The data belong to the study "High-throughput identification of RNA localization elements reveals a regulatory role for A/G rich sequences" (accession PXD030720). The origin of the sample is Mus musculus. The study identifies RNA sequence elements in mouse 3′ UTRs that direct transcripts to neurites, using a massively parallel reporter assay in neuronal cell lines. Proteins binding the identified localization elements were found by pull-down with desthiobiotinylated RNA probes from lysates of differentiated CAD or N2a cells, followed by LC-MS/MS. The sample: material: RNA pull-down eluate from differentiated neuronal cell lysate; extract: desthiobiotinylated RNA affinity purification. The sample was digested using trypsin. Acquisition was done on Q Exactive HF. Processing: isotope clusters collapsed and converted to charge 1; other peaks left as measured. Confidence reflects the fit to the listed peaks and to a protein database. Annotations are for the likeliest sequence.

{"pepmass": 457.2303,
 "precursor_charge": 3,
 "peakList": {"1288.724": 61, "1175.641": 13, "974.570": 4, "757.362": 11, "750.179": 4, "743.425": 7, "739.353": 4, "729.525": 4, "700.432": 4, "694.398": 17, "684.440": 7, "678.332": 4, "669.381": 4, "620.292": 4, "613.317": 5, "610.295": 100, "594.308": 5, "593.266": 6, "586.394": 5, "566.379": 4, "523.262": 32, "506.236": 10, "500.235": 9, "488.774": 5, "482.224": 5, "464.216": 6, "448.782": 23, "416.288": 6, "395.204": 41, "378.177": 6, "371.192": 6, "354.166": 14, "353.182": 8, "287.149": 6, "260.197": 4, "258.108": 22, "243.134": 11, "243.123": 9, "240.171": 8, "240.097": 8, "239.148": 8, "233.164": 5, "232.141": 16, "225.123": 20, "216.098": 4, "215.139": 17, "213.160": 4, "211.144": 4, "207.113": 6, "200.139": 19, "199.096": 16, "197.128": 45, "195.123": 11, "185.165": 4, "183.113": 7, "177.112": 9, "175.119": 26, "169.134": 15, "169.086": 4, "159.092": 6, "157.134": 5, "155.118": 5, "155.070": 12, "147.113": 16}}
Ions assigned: 175.119: y1 +R, 232.141: y2 +G, 395.204: y3 +Y, 523.262: y4 +Q, 610.295: y5 +S, 757.362: y6 +F, 243.134: b2 +EL, 500.235: b4 +EQ, 613.317: b5 +L, 378.177: y3-17, 506.236: y4-17, 593.266: y5-17, 739.353: y6-18, 225.123: b2-18, 354.166: b3-18, 482.224: b4-18, 215.139: a2, 216.098: int(SQ), 240.097: int(EQ-18), 258.108: int(EQ), 353.182: int(LEQ-18), 371.192: int(LEQ)
Proposed peptides:
#1 ELEQLFSQYGR, 0.98
Modified residues: none
Precursor error: +1.2 ppm
Matched intensity: 48%
Backbone bonds with an ion: 8 of 10
Order not fixed by the main ion series: E1-L2, E3-Q4